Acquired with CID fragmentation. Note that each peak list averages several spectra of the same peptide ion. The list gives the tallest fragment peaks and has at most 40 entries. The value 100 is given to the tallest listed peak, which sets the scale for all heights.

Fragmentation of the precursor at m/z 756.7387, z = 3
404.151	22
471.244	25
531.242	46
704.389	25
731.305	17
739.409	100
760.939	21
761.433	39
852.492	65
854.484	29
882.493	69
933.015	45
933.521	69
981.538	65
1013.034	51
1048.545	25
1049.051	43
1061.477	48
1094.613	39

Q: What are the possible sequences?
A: TAAC(+57.02)TGSVIEAILEIGVIHGTR
Chance of being right: 0.99

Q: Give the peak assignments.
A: y7 = 739.409, y8 = 852.492, y9 = 981.538, y10 = 1094.613, y13²⁺ = 704.389, y14²⁺ = 760.939, y17²⁺ = 882.493, y18²⁺ = 933.015, y19²⁺ = 1013.034, y20²⁺ = 1048.545, b4 = 404.151, b11 = 1061.477, y18²⁺+i = 933.521, y20²⁺+i = 1049.051

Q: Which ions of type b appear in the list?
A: b4 and b11.